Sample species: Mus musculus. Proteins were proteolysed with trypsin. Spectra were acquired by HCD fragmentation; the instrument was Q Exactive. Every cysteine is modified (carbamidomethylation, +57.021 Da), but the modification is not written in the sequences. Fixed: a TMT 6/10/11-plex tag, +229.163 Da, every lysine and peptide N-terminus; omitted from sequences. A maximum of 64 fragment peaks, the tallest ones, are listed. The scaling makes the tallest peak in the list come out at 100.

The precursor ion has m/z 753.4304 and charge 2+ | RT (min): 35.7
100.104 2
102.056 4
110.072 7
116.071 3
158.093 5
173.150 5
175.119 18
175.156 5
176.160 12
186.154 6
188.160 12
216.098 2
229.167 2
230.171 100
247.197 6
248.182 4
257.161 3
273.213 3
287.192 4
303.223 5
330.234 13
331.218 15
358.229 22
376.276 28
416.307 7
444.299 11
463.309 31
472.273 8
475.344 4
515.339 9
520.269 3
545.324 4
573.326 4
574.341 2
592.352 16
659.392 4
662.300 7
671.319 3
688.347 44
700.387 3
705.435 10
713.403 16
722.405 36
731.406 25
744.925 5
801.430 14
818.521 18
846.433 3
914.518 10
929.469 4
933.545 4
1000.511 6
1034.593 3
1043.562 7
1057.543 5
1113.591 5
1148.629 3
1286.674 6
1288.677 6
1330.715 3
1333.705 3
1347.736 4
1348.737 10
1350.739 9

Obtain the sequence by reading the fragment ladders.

The 2+ precursor ion, m/z 753.4304, has neutral mass 1504.846 Da.

y ions, from the C-terminus, starting at water plus a proton (19.018):
y1 376.276: +357.258 = K(+229.16)
y2 463.309: +87.033 = S
y3 592.352: +129.043 = E
y4 705.435: +113.083 = L/I
y5 818.521: +113.086 = L/I
y6 933.545: +115.024 = D
y7 1034.593: +101.048 = T
y8 1148.629: +114.036 = N
Last y -> MH+ (whole peptide): 357.22 = Q with the terminal +229.16

b series, reading in from the N-terminus, initial value a proton (1.007):
b1 358.229: +357.222 = Q with the terminal +229.16
b2 472.273: +114.044 = N
b3 573.326: +101.053 = T
b4 688.347: +115.021 = D
b5 801.430: +113.083 = L/I
b6 914.518: +113.088 = L/I
b7 1043.562: +129.044 = E
Final b -> MH+ less water: 444.28 = a gap that fits K(+229.16) + S (order open)

The matched sequence, QNTDLLESK, has a theoretical mass of 1504.850 Da. The steps do not tell L from I, so the letters chosen there are not shown by the ladders.

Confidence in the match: probable, 90%
Peaks accounted for: 102.06 is immonium E | 230.17 is cleaved tag | 330.23 is a_1 | 358.23 is b_1 | 376.28 is y_1 | 463.31 is y_2 | 472.27 is b_2 | 545.32 is a_3 | 573.33 is b_3 | 574.34 is y_3-18 | 592.35 is y_3 | 671.32 is b_4-17 | 688.35 is b_4 | 705.44 is y_4 | 744.93 is parent-17^2+ | 801.43 is b_5 | 818.52 is y_5 | 914.52 is b_6 | 933.55 is y_6 | 1034.59 is y_7 | 1043.56 is b_7 | 1148.63 is y_8